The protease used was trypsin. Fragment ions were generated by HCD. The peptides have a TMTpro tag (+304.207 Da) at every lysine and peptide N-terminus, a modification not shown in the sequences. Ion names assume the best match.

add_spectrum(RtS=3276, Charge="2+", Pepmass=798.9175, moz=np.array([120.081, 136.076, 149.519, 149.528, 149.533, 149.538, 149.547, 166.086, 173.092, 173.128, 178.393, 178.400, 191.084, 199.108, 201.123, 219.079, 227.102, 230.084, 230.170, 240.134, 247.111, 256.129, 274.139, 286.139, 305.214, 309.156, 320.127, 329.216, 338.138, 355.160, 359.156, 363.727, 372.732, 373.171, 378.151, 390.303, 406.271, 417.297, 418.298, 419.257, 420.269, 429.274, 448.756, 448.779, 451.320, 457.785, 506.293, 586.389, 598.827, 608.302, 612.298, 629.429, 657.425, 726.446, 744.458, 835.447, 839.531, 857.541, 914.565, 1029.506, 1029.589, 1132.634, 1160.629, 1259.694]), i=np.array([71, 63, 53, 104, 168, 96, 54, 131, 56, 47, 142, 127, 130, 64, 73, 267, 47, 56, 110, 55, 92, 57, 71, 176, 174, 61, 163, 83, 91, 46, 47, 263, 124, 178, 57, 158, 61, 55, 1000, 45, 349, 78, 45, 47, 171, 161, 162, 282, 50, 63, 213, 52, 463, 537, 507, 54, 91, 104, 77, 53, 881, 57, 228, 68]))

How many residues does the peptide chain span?
The peptide has 13 residues.

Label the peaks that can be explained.
338.138 is y3, 418.298 is b1, 586.389 is b3, 657.425 is b4, 744.458 is b5, 857.541 is b6, 914.565 is b7, 1029.589 is b8, 1160.629 is b9, 1259.694 is b10, 173.092 is y2-18, 274.139 is y3-64, 320.127 is y3-18, 726.446 is b5-18, 839.531 is b6-18, 390.303 is a1, 629.429 is a4, 1132.634 is a9, 173.128 is internal SL-28, 191.084 is internal M(+15.99)A-28, 201.123 is internal SL, 219.079 is internal M(+15.99)A, 240.134 is internal PAA, 247.111 is internal VM(+15.99), 286.139 is internal LGD, 373.171 is internal SLGD, 378.151 is internal MVM(+15.99), 305.214 is tag ion

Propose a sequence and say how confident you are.
LPAASLGDMVM(+15.99)AT
P(correct): 99%
Competing matches: n/a

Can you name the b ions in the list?
b1, b3, b4, b5, b6, b7, b8, b9 and b10.

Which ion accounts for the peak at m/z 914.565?
Peak at m/z 914.565, assigned b7: the first 7 residues (LPAASLG), charge 1+.